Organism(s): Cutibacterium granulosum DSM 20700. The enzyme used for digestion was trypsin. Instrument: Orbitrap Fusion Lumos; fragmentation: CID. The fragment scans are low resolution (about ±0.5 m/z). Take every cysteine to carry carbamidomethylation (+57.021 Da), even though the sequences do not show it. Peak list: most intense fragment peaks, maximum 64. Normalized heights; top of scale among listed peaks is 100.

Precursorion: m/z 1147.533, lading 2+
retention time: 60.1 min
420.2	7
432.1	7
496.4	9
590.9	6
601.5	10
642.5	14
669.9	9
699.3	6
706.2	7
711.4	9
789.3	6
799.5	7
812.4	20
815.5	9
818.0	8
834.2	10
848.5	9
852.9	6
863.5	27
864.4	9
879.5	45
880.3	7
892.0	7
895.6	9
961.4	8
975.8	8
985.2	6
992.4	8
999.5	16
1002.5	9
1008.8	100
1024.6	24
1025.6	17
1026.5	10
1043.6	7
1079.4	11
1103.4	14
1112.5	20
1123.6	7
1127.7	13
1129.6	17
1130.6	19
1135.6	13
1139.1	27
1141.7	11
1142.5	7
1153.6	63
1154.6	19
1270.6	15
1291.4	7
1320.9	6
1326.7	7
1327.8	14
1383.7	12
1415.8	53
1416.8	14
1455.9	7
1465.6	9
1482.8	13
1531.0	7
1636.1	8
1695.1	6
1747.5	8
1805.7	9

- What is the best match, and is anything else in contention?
  YDLSREDFDELVTSQASYR
Est. probability: 99%

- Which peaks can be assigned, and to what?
  y17²⁺: 1008.8
y10: 1153.6
y12: 1415.8
b7: 879.5
y9: 1024.6
y7: 812.4
y10 13C: 1154.6
y9 13C: 1025.6
b10: 1270.6
y12 13C: 1416.8
y10-H2O: 1135.6
b12: 1482.8
b11: 1383.7
b9: 1141.7
b8: 1026.5
y6: 711.4
y4: 496.4
b9 13C: 1142.5
y13: 1531.0
b7 13C: 880.3
b9-H2O: 1123.6

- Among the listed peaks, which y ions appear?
  y4, y6, y7, y9, y10, y12, y13 and y17.

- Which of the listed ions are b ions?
  b7, b8, b9, b10, b11 and b12.

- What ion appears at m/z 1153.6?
  You are looking at y10 at m/z 1153.6, which corresponds to the last 10 residues (ELVTSQASYR), charge 1+.